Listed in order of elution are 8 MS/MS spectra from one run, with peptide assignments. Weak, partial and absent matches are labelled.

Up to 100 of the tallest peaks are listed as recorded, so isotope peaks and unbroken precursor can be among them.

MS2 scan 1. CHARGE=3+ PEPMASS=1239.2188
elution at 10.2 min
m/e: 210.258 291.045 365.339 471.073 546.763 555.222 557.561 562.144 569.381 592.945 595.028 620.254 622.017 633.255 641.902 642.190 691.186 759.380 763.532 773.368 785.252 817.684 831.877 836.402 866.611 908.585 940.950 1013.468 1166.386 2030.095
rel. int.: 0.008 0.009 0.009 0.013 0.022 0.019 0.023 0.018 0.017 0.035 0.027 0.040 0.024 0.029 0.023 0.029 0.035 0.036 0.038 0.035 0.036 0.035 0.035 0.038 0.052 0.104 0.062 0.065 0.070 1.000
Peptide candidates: no reliable match

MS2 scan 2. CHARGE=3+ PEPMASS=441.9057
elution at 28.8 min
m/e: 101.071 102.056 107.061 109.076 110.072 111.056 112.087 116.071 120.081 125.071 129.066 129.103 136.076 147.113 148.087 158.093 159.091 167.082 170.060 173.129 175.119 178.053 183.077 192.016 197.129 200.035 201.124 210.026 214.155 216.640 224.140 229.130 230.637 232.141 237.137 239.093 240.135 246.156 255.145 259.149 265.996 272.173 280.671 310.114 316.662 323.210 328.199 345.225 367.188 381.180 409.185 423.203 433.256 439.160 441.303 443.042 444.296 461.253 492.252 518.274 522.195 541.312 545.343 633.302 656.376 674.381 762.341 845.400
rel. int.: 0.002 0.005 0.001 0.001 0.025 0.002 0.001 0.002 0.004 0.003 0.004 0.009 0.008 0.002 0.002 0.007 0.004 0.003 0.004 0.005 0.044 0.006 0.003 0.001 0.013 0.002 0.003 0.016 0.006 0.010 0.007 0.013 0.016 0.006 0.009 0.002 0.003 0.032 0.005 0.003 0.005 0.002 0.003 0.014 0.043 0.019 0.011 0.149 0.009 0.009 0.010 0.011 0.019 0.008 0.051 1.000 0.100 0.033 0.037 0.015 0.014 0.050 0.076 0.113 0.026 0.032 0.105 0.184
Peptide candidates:
1. QIVHGDETVVAR (99%)
Calculated monoisotopic mass: 1322.6943 Da | Precursor error: +0.8 ppm | Order taken from the database: Q1-V3, H4-D6
Annotation: a1 = 101.071, Imm-E = 102.056, Imm-H = 110.072, Imm-R-NH3 = 112.087, y1-NH3 = 158.093, int(TV-CO) = 173.129, y1 = 175.119, int(TV) = 201.124, a2 = 214.155, b2-H2O = 224.140, y2-NH3 = 229.130, b4-H2O++ = 230.637, int(VH) = 237.137, y2 = 246.156, b5-H2O++ = 259.149, int(HGD) = 310.114, b6-H2O++ = 316.662, b3-H2O = 323.210, y3-NH3 = 328.199, y3 = 345.225, b7-H2O++ = 381.180, int(VHGD) = 409.185, int(HGDE) = 439.160, y4 = 444.296, b4-NH3 = 461.253, y9++ = 492.252, b5-NH3 = 518.274, y5 = 545.343, b6-NH3 = 633.302, y6-H2O = 656.376, y6 = 674.381, b7-NH3 = 762.341

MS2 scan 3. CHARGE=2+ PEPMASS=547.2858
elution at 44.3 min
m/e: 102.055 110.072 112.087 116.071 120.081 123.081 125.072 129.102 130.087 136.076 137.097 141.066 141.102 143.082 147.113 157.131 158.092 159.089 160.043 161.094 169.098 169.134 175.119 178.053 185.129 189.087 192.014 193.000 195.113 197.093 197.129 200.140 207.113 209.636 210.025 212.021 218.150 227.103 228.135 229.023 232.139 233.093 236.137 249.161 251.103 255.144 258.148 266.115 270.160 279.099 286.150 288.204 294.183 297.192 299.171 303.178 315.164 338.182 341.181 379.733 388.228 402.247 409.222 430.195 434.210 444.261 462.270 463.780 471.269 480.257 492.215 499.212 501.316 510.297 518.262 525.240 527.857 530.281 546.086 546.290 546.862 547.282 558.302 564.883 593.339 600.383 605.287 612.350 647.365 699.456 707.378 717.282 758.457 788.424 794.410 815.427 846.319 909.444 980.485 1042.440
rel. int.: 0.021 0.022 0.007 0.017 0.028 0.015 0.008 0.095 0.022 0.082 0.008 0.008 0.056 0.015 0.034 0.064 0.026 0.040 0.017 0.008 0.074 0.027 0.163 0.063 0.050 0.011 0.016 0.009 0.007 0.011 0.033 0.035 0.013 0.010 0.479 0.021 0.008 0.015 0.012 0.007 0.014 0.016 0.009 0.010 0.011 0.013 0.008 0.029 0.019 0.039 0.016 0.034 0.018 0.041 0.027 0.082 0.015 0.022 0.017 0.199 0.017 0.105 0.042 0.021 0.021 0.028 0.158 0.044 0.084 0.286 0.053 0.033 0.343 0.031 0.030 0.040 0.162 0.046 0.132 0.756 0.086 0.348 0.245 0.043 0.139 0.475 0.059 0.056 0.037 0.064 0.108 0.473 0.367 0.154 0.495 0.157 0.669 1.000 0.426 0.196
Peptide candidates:
1. LANEVTYQR (35%)
Annotation: Imm-E = 102.055, Imm-R-NH3 = 112.087, Imm-Y = 136.076, a2 = 157.131, y1-NH3 = 158.092, y1 = 175.119, b2 = 185.129, y2-NH3 = 286.150, b3 = 299.171, y2 = 303.178, p++ = 547.282, y7 = 909.444, y8 = 980.485
Further peaks fit a co-eluting peptide: NDRDTDEPVVVVAGR, 3+, precursor 547.95. Ions: y2 = 232.139, y4 = 402.247, y5 = 501.316, y6 = 600.383, y7 = 699.456, b6 = 717.282, b7 = 846.319, b9 = 1042.440

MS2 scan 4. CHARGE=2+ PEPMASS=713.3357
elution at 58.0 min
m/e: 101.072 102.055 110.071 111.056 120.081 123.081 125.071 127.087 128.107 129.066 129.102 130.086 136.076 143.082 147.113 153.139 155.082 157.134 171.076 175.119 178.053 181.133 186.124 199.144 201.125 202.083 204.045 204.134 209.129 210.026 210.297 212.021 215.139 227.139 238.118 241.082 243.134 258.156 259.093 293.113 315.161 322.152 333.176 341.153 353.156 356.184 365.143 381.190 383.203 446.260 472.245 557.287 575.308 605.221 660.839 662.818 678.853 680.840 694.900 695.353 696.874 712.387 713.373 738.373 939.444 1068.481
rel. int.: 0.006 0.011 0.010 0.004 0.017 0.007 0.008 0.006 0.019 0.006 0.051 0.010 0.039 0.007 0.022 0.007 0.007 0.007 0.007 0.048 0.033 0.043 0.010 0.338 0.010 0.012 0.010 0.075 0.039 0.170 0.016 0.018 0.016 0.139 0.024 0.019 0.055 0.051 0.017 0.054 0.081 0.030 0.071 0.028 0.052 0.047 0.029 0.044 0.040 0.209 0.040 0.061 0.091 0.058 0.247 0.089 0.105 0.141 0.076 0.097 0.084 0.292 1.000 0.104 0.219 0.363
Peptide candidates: unknown

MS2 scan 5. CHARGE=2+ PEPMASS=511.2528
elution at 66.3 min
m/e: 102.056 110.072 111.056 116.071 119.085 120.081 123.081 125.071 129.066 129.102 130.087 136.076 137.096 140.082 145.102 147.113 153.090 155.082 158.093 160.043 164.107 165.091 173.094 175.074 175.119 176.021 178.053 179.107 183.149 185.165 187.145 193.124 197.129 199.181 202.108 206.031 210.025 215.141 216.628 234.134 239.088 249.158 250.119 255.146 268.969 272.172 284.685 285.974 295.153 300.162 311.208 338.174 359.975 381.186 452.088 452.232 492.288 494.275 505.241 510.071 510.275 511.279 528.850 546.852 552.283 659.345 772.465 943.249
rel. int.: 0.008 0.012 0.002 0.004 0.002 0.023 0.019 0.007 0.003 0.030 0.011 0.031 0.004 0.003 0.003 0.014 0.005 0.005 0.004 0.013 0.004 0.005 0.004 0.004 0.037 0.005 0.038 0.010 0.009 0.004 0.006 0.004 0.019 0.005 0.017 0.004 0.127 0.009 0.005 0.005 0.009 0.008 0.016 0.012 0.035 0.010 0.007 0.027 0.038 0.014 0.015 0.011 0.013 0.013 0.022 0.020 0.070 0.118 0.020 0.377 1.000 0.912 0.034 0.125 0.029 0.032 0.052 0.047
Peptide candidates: unidentified

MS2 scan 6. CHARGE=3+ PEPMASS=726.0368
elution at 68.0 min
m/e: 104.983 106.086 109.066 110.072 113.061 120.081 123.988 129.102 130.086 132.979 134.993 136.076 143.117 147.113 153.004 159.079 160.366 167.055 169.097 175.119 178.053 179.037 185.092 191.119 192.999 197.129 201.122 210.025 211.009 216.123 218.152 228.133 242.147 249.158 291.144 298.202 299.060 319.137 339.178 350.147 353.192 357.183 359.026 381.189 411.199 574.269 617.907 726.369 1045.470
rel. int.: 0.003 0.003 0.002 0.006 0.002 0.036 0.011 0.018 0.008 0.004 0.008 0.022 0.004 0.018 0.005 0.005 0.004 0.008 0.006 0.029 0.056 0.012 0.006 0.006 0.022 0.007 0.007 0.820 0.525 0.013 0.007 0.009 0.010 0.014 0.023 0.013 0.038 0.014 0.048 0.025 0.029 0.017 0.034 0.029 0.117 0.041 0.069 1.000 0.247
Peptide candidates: no confident match

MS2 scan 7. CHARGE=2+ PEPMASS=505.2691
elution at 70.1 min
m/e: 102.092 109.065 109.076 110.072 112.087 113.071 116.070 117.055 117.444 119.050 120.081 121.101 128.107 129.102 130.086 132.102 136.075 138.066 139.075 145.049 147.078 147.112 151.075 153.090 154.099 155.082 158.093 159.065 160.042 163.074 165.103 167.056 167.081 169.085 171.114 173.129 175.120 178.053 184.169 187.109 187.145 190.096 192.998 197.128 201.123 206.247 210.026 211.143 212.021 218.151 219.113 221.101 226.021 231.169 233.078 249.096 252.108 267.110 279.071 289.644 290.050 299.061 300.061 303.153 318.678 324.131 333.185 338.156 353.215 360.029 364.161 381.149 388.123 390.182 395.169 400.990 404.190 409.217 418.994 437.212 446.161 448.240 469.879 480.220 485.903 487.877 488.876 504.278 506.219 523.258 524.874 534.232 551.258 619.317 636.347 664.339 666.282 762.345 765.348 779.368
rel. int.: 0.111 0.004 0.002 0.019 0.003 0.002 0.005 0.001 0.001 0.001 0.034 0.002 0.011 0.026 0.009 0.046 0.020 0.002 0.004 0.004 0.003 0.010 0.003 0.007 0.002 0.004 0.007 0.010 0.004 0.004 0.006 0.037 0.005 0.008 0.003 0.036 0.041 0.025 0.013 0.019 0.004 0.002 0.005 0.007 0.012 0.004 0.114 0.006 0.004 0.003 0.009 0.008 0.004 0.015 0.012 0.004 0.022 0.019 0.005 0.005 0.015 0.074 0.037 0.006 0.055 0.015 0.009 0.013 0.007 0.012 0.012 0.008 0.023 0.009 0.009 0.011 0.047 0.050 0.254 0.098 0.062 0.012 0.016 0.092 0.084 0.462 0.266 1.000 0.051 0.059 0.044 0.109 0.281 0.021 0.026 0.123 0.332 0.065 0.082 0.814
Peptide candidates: unidentified

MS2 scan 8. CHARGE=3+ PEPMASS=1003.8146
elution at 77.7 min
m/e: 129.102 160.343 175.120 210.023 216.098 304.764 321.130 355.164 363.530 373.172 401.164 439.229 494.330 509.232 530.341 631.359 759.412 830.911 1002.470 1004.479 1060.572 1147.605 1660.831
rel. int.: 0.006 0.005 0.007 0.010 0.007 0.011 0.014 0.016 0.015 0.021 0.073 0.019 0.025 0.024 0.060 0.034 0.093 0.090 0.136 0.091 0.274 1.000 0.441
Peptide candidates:
1. (+42.01)-SKDEASTSASQQSPTSDISSTINDVKQR (60%)
Annotation: y1 = 175.120, int(SQ) = 216.098, b3-H2O = 355.164, b3 = 373.172, int(PTSD) = 401.164, y4 = 530.341, y6 = 759.412, y9 = 1060.572, y10 = 1147.605

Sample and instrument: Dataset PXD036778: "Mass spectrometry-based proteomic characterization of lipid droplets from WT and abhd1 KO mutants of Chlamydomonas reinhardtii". The biological source of the sample is Chlamydomonas reinhardtii. Proteins were subjected to digestion with trypsin. The peptides were measured on Q Exactive HF.